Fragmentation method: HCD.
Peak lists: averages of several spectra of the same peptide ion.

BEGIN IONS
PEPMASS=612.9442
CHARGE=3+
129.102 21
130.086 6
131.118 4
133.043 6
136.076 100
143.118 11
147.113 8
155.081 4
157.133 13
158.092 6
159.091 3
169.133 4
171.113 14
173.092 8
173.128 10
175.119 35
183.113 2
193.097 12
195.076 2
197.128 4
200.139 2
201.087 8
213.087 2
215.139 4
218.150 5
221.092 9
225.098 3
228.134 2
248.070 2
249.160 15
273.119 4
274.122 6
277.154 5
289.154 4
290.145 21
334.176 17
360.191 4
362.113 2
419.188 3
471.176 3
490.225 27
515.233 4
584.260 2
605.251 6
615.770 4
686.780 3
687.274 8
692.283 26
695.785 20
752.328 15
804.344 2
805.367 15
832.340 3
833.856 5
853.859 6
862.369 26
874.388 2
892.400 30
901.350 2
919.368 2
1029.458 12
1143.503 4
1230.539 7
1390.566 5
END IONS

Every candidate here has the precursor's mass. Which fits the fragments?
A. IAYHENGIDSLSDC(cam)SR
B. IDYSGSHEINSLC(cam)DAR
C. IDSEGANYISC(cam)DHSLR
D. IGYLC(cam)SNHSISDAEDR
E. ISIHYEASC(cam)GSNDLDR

Answer: D
Matches (b and y ions) = 2 for A, 2 for B, 4 for C, 20 for D and 3 for E.

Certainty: near certain
Peak identities: C(cam) immonium at 133.04, Y immonium at 136.08, a2 at 143.12, y1-NH3 at 158.09, b2 at 171.11, AE-CO internal at 173.09, y1 at 175.12, GY-CO internal at 193.10, AE internal at 201.09, GY internal at 221.09, HS internal at 225.10, C(cam)S internal at 248.07, YL-CO internal at 249.16, y2-NH3 at 273.12, LC(cam) internal at 274.12, YL internal at 277.15, y2 at 290.15, b3 at 334.18, C(cam)SN internal at 362.11, y3 at 419.19, y4 at 490.23, y9++ at 515.23, y5 at 605.25, y11++ at 615.77, y12-H2O++ at 686.78, y12-NH3++ at 687.27, y6 at 692.28, y12++ at 695.79, y13++ at 752.33, y7 at 805.37, y14++ at 833.86, y15-NH3++ at 853.86, y15++ at 862.37, y8-H2O at 874.39, y8 at 892.40, y9 at 1029.46, y10 at 1143.50, y11 at 1230.54, y12 at 1390.57